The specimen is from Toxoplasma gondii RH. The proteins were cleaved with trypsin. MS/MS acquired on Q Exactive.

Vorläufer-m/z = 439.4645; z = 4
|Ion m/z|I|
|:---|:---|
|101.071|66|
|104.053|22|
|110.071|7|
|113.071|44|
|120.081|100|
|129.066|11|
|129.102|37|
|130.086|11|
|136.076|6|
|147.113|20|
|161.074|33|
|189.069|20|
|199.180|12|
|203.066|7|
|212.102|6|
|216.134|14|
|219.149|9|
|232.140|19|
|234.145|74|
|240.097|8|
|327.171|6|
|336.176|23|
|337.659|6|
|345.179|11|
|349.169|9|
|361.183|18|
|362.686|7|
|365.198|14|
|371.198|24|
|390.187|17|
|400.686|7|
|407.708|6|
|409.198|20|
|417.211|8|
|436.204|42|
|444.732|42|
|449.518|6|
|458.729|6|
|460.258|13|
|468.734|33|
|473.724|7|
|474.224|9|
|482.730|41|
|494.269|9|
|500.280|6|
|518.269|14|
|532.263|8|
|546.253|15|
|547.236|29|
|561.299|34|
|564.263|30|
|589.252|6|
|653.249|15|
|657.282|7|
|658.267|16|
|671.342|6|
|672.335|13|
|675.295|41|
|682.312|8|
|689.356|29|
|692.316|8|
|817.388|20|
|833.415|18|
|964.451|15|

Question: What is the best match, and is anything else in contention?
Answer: KKQDEGMFVQQSDSK
Est. probability: 0.99

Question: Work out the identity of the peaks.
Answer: Imm-Q 101.071, Imm-M 104.053, Imm-F 120.081, b2 2+ 129.102, y1-NH3 130.086, y1 147.113, internal GM-CO 161.074, internal GM 189.069, internal SD 203.066, y2-H2O 216.134, y2 234.145, y6-H2O 2+ 337.659, y3 349.169, b7-NH3 2+ 400.686, b7 2+ 409.198, y4 436.204, b8-H2O 2+ 473.724, b8-NH3 2+ 474.224, b8 2+ 482.730, b4 500.280, b9 2+ 532.263, y5-H2O 546.253, y5-NH3 547.236, y5 564.263, y6-NH3 675.295, y6 692.316, b7 817.388, b8 964.451

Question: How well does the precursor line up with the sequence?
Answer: The calculated m/z is 439.4649, so the error is -0.9 ppm.

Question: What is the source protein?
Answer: Ribosomal protein RPL6 (TGVEG_313390, A0A125YZB5), residues 217 to 231; it is shared, with other genes numbering 1.

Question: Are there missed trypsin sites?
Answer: 2, after K1 and K2.

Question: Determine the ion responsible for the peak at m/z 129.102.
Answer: The peak at m/z 129.102 is assigned to b2 2+, which represents the first 2 residues (KK), charge 2+.